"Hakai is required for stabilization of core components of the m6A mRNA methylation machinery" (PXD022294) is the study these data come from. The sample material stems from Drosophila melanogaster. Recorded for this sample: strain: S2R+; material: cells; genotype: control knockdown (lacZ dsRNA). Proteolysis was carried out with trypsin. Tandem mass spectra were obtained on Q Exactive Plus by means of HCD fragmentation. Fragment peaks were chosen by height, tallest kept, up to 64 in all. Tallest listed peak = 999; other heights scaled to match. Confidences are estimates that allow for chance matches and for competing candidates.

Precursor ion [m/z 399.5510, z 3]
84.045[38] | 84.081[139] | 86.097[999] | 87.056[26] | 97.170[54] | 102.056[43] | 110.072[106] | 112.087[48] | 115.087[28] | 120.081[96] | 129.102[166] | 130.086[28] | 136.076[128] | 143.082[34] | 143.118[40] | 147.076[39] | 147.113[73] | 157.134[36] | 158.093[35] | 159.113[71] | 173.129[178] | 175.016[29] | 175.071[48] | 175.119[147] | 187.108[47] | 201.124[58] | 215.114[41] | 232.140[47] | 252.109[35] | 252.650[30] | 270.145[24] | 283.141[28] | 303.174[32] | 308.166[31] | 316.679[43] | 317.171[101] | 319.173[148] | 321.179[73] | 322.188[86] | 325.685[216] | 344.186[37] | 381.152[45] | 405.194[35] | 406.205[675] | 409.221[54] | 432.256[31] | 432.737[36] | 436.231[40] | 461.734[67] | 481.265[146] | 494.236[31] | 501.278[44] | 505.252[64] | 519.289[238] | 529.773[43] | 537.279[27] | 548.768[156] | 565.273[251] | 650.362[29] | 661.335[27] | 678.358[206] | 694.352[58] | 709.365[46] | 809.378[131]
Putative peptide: ALHNELLSSGR
Confidence: high
PTMs: none
Calculated monoisotopic mass: 1195.6309 Da
Error: +0.2 ppm
Matched intensity: 61%
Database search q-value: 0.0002
From protein: Short stop, isoform H (shot, A1Z9J3)
Taxon: Drosophila melanogaster
Precursor neutral mass: 1195.631 Da
Order taken from the database: A1-H3
Fragment ions:
  84.045 imm. E-H2O
  86.097 imm. L/I
  87.056 imm. N
  102.056 imm. E
  110.072 imm. H
  112.087 imm. R-NH3
  147.076 int SS-CO
  157.134 a2
  158.093 y1-NH3
  173.129 int LS-CO
  175.071 int SS
  175.119 y1
  201.124 int LS
  215.114 y2-NH3
  232.140 y2
  252.109 int HN
  283.141 b5²⁺
  319.173 y3
  322.188 b3
  381.152 int HNE
  406.205 y4
  436.231 b4
  494.236 int LHNE
  501.278 y5-H2O
  519.289 y5
  537.279 a5
  565.273 b5
  650.362 a6
  661.335 b6-NH3
  678.358 b6